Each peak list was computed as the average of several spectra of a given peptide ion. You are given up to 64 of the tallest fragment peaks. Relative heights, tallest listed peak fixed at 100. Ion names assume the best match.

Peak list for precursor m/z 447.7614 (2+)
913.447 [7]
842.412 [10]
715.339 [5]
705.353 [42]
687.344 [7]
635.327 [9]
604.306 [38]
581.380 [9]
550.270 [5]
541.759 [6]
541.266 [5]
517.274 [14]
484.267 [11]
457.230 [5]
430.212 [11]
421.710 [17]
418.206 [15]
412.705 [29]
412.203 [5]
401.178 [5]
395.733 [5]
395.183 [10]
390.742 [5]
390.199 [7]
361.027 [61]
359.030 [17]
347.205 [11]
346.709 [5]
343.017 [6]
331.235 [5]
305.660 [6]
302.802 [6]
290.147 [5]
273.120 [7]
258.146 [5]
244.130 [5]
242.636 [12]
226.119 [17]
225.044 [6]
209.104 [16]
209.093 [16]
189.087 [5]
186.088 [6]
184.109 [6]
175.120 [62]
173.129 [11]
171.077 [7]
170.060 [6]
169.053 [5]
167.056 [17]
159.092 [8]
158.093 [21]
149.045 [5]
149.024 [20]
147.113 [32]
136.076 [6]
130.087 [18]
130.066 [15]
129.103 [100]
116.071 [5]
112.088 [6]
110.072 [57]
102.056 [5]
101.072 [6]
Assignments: 129.10 y1-H2O | 110.07 imm(H) | 147.11 y1 | 158.09 a2 | 130.09 y1-NH3 | 581.38 y5 | 635.33 b6 | 101.07 imm(Q) | 186.09 b2 | 331.24 y3 | 390.74 y7++ | 346.71 y6-NH3++
Putative IDs: {"NAQHLAIK": 0.99}
Modified residues: none
Chemical formula: C39H67N13O11
Theoretical neutral mass: 893.5083 Da
Share of listed intensity explained: 30%
Bonds covered: 6 of 7
Source protein: Release factor glutamine methyltransferase (prmC, P0ACC1)
Organism: Escherichia coli
Order not fixed by the main ion series: H4-L5

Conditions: The sample was prepared from Escherichia coli. Fragmentation mode: HCD.